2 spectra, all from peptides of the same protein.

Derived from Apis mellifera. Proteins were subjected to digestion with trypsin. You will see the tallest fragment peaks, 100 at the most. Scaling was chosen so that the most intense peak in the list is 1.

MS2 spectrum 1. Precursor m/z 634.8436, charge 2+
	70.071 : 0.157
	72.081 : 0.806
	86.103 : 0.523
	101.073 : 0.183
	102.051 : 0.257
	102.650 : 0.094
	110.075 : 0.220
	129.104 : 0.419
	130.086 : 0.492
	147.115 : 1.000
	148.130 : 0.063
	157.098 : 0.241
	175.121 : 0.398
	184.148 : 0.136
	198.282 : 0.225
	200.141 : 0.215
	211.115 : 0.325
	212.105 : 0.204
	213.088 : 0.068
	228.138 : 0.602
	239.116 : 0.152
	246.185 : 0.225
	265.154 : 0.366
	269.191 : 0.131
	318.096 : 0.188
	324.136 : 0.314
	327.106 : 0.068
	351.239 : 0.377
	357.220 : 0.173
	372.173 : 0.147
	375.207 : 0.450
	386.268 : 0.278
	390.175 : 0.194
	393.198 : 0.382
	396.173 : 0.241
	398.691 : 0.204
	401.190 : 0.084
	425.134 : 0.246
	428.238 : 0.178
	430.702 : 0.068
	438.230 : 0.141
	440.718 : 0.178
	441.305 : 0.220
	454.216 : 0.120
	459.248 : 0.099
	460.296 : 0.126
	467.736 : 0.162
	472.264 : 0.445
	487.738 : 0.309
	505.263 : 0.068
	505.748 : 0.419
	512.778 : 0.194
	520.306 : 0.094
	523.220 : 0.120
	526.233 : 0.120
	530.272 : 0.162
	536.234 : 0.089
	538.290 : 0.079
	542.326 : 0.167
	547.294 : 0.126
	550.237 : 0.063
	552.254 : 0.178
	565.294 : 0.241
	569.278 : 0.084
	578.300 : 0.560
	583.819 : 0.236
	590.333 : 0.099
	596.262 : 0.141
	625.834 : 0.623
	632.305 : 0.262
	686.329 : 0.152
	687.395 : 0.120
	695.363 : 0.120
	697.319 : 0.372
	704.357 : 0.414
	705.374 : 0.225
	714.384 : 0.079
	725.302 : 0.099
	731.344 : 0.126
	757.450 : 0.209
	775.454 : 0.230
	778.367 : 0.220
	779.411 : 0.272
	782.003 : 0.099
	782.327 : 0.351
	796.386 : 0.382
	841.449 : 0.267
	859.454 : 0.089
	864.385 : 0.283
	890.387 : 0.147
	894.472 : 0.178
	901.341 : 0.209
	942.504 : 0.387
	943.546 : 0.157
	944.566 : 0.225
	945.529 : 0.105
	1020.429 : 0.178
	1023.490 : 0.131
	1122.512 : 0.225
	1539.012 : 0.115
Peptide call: INVTHSLEEVK
Certainty: almost certain
Alternatives: nothing close
Matched peaks:
ion	m/z
immonium V	72.081
y1-H2O	129.104
y1-NH3	130.086
y1	147.115
a2	200.141
b2-NH3	211.115
b2	228.138
y2	246.185
y3-H2O	357.220
internal LEE	372.173
b4	428.238
y9-NH3++	512.778
b5-H2O	547.294
b5	565.294
y10-H2O++	569.278
y10++	578.300
precursor-H2O++	625.834
y6	704.357
y7	841.449
b8	894.472
y8	942.504
b9	1023.490

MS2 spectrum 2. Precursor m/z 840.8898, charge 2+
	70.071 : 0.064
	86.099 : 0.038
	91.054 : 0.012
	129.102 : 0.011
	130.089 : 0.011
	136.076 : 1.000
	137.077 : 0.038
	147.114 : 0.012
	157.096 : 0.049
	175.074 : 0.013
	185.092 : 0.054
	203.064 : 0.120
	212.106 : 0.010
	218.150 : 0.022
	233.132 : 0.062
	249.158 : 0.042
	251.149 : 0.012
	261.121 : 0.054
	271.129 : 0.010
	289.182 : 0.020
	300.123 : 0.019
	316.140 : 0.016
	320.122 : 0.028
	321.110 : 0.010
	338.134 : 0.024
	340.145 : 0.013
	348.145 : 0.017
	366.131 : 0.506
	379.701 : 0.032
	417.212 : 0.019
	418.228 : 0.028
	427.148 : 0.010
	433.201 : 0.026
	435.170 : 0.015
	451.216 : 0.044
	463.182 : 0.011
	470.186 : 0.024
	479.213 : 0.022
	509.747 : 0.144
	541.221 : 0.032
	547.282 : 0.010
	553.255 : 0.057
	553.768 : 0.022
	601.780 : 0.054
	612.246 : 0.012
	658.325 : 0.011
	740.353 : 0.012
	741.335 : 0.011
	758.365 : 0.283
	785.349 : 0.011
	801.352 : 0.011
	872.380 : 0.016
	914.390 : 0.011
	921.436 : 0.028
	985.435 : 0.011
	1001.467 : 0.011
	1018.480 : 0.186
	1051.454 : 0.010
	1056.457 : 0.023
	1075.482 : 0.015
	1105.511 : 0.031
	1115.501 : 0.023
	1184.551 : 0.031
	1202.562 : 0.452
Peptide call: SDYIPSPYPNEEAAK
Certainty: almost certain
Alternatives: nothing close
Matched peaks:
ion	m/z
immonium L/I	86.099
y1-H2O	129.102
y1-NH3	130.089
immonium Y	136.076
immonium Y iso1	137.077
y1	147.114
internal PS-CO	157.096
a2	175.074
internal PS	185.092
b2	203.064
internal PN	212.106
y2	218.150
internal PY-CO	233.132
internal PY	261.121
y3	289.182
a3	338.134
b3	366.131
y7++	379.701
y4	418.228
a4	451.216
internal PNEE	470.186
b4	479.213
y9++	509.747
internal PNEEA	541.221
y5	547.282
y10++	553.255
y11++	601.780
y12++	658.325
y7-H2O	740.353
y7-NH3	741.335
y7	758.365
y8	921.436
y9-NH3	1001.467
y9	1018.480
y10	1105.511
y11-H2O	1184.551
y11	1202.562

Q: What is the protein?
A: Cytochrome c1 2, heme protein, mitochondrial-like (LOC113219091, A0A7M7MQK1).

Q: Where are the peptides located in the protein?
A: INVTHSLEEVK (118-128), SDYIPSPYPNEEAAK (154-168).

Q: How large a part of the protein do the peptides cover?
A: 7%, that is 26 of 371 residues.